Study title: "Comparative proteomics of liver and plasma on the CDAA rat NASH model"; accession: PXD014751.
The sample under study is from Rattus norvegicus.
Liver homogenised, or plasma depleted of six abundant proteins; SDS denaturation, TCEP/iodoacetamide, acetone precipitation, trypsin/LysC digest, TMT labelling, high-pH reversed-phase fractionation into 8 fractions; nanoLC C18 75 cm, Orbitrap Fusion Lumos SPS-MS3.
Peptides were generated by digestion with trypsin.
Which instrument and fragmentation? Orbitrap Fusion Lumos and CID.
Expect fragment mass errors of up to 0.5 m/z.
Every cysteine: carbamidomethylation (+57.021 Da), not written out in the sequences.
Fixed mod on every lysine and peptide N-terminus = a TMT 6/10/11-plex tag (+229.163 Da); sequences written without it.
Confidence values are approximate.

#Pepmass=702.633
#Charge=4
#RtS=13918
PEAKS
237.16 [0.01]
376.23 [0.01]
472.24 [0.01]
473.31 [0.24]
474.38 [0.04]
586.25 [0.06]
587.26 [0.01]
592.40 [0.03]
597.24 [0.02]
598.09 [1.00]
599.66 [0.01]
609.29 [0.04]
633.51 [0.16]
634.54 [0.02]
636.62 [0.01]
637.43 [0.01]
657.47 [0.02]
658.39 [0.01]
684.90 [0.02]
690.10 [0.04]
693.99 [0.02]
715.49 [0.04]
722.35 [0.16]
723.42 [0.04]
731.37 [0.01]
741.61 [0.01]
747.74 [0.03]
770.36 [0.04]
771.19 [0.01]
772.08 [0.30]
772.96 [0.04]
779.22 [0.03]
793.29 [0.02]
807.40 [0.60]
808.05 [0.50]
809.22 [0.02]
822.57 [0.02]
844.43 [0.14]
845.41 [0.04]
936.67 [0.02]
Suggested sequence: EAETALPIEMDLAPPEDVALPK, probability 0.90
Modifications: only the fixed ones
Molecular formula: C120[13C]8H209N25[15N]2O40S
Monoisotopic mass: 2806.5080 Da
Explained intensity: 71%
Bonds covered: 8 of 21
From protein: Microtubule-associated protein 4 (Map4, Q5M7W5)
Residues: 354-375
Taxon: Rattus norvegicus
Residues the ladder does not order: E1-L6, P7-M10, P14-V18, P21-K22
Annotated peaks:
473.31 → y2
586.25 → y3
657.47 → y4
598.09 → y9^2
633.51 → y10^2
690.10 → y11^2
747.74 → y12^2
844.43 → b6
715.49 → b11^2
772.08 → b12^2
807.40 → b13^2
474.38 → y2 isotope
587.26 → y3 isotope
658.39 → y4 isotope
845.41 → b6 isotope